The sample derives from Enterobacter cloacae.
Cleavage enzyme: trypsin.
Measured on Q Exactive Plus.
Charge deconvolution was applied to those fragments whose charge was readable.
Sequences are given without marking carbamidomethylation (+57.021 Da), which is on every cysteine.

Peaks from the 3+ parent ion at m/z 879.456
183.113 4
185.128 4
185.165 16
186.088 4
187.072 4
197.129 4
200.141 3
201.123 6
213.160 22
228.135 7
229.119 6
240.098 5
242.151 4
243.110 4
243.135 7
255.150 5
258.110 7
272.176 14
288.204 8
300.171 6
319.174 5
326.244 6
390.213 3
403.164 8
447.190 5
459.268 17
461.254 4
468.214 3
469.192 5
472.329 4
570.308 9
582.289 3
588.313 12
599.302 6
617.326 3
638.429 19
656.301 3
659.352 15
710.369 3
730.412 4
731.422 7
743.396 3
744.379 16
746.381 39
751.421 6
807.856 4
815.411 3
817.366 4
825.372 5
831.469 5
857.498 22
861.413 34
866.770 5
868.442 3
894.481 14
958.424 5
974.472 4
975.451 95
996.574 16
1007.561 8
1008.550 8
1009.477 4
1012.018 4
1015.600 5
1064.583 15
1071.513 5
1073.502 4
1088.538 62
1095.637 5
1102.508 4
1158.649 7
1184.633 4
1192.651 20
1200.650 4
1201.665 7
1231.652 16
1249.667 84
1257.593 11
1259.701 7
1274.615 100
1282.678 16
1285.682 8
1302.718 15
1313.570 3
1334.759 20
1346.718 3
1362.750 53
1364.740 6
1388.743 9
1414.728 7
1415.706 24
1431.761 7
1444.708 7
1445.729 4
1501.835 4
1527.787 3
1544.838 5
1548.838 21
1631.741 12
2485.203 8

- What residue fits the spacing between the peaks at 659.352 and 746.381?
  Peak-to-peak difference 87.029; matches serine (S), residue mass 87.032.

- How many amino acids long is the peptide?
  Its length is 24 residues.

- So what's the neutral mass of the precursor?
  2635.346 Da, the result of (m/z minus 1.00728) times 3.

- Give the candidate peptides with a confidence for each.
  AINDRPLNLGQGIWLNDSAEGNLR
Confidence: confident, 99%
Close rivals: none

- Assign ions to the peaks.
  - y2+, 288.20
- y4+, 459.27
- y5+, 588.31
- y6+, 659.35
- y7+, 746.38
- y8+, 861.41
- y9+, 975.45
- y10+, 1088.54
- y11+, 1274.62
- y13+, 1444.71
- y15++, 815.41
- b2+, 185.13
- b5+, 570.31
- b8+, 894.48
- b9+, 1007.56
- b10+, 1064.58
- b11+, 1192.65
- b12+, 1249.67
- b13+, 1362.75
- b14+, 1548.84
- b15++, 831.47
- y9-NH3+, 958.42
- y10-NH3+, 1071.51
- y11-NH3+, 1257.59
- b12-H2O+, 1231.65
- a13+, 1334.76
- GQ internal, 186.09
- EG internal, 187.07
- IN-CO internal, 200.14
- IN internal, 228.14
- AEG-H2O internal, 240.10
- GQG internal, 243.11
- AEG internal, 258.11
- IW-CO internal, 272.18
- IW internal, 300.17

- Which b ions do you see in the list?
  b2, b5, b8, b9, b10, b11, b12, b13, b14 and b15.

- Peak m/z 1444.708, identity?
  mz=1444.708; ion=y13+; description=the last 13 residues (GIWLNDSAEGNLR), charge 1+

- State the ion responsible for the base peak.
  The peak at m/z 1274.615 belongs to y11+, i.e. the last 11 residues (WLNDSAEGNLR), charge 1+.

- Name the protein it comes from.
  Multiphosphoryl transfer protein (fruB, A0A7H8UF17), residues 189 to 212.